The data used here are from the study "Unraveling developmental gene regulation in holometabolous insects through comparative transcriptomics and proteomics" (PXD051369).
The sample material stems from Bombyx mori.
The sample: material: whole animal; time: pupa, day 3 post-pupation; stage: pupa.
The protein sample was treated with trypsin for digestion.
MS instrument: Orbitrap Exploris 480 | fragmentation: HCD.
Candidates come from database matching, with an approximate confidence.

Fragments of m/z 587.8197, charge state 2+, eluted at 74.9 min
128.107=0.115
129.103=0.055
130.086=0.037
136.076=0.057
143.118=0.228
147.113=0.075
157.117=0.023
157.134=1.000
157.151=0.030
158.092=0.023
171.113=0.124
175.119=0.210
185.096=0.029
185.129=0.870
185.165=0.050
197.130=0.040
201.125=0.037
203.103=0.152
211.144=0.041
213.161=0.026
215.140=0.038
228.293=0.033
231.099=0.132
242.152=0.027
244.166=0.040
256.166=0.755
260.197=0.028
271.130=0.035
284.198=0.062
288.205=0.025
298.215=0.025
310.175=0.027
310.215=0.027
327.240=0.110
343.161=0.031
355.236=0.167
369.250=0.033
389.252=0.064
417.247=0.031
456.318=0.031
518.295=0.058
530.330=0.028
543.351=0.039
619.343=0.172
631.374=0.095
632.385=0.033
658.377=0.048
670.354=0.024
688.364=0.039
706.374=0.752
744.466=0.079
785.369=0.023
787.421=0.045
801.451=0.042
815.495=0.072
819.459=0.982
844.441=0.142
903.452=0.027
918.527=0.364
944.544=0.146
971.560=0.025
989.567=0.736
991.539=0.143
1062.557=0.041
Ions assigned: y1-NH3+ = 158.092 | y1+ = 175.119 | a2+ = 203.103 | b2+ = 231.099 | y3+ = 417.247 | y4+ = 530.330 | y5+ = 631.374 | y6+ = 744.466 | y7+ = 815.495 | y8+ = 944.544
Rank 1: TEEAITILER (90%)
Modified residues: none | Chemical formula: C50H87N13O19 | Calculated monoisotopic mass: 1173.6241 Da | Cleavages seen: 7 of 9
Looks chimeric with: AIAVLSTETIR [z=2] - b2+ = 185.129 | b3+ = 256.166 | y2+ = 288.205 | b4+ = 355.236 | y3+ = 389.252 | y4+ = 518.295 | y5+ = 619.343 | y6+ = 706.374 | y7+ = 819.459 | y8+ = 918.527 | y9+ = 989.567